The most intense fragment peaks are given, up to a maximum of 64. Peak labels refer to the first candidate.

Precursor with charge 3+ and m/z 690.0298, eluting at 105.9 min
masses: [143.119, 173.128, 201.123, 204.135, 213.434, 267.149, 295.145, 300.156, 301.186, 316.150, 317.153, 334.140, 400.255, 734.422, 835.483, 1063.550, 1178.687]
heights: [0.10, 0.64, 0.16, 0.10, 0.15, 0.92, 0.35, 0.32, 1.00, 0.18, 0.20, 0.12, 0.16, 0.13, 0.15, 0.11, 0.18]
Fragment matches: y2+ +GK = 204.135, y3+ +P = 301.186, y4+ +V = 400.255, y10+ = 1063.550, b2+ +FF = 295.145, a2+ = 267.149, ADL internal = 300.156, FAD internal = 334.140
Leading candidate: FFADLIVAQSDDAFKVPGK
Assignment confidence: very likely
Could also be: none close
Calculated mass: 2067.0677 Da
Error: -0.1 ppm
Explained intensity: 62%
Backbone bonds with an ion: 5 of 18
Residues whose order the peaks leave open: A3-Q9, S10-K15, G18-K19

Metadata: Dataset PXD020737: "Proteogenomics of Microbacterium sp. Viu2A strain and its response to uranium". organism=Microbacterium sp. Conditions of this sample: strain: Viu2A. The enzyme used for digestion was trypsin. The data come from Q Exactive HF.